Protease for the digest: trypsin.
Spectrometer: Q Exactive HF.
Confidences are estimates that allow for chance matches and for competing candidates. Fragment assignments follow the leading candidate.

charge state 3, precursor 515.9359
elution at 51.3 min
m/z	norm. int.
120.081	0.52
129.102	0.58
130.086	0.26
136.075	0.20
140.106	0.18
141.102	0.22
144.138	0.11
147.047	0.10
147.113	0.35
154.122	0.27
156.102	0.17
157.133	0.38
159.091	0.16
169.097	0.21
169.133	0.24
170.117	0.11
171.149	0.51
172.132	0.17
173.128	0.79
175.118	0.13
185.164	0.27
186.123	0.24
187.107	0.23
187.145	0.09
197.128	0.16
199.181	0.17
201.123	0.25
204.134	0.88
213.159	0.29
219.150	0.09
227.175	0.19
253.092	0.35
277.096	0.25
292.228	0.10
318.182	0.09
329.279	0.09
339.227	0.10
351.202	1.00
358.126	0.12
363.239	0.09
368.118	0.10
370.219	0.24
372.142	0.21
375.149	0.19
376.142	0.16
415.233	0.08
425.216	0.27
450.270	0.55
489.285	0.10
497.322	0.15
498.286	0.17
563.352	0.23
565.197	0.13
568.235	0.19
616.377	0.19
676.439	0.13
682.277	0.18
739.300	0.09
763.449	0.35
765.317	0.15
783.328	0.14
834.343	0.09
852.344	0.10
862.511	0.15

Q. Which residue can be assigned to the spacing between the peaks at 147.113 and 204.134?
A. Peak-to-peak difference 57.021; matches glycine (G), residue mass 57.021.

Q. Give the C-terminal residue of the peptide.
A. Lysine, i.e. K.

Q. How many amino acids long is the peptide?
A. Residue count: 14.

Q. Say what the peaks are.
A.
mz,ion
120.081,imm. F
129.102,y1-H2O
130.086,y1-NH3
147.113,y1
173.128,a2
186.123,y2-H2O
187.107,y2-NH3
201.123,b2
204.134,y2
351.202,y3
368.118,int(DHD)
450.270,y4
563.352,y5
568.235,b5
676.439,y6
682.277,b6
765.317,b7-H2O
783.328,b7
852.344,b8-H2O

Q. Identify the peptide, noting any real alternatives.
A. SLDHDNTSLLVFGK [confident, 99%]

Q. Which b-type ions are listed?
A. b2, b5, b6 and b7.

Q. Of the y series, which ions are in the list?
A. y1, y2, y3, y4, y5 and y6.

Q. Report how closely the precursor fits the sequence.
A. The calculated m/z equals 515.9351; accordingly, the error equals +1.5 ppm.

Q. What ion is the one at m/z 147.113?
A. Ion y1 is the peak at m/z 147.113: the last residue (K), charge 1+.